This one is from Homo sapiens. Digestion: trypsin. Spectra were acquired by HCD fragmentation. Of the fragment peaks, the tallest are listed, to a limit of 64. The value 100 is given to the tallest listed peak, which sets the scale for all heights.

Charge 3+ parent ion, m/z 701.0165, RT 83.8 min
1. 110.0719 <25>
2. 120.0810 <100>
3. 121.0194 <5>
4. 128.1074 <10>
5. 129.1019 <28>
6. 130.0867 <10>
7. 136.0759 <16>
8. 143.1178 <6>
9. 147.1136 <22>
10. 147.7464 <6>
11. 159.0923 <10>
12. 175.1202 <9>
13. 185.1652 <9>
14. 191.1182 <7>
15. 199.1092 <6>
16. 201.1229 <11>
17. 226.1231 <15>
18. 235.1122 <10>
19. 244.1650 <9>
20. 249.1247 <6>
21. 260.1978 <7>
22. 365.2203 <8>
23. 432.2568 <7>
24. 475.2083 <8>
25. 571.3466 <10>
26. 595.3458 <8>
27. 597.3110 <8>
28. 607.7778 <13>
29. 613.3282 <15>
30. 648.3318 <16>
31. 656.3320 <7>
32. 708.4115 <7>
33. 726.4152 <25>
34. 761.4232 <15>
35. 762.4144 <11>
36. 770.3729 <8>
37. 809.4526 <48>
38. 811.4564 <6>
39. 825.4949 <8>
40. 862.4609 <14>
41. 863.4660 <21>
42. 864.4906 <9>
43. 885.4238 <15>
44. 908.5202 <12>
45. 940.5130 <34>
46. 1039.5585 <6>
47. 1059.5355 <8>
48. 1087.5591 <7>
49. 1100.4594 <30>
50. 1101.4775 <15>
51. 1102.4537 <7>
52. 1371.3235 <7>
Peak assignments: 147.1136 = y1 | 365.2203 = y3 | 656.3320 = y5 | 770.3729 = y6 | 885.4238 = y7 | 613.3282 = b5 | 726.4152 = b6 | 825.4949 = b7 | 940.5130 = b8 | 1087.5591 = b9 | 129.1019 = y1-18 | 130.0867 = y1-17 | 201.1229 = y2-17 | 191.1182 = b3-18^2 | 708.4115 = b6-18 | 120.0810 = immonium F | 136.0759 = immonium Y
Leading candidate: ELRVDLVDFEDNYQFAK (confidence 99%)
PTMs: none
Elemental formula: C95H141N23O31
Protein match: Ficolin-2 (FCN2, Q15485)
Species: Homo sapiens
Specificity: one end was not made by the enzyme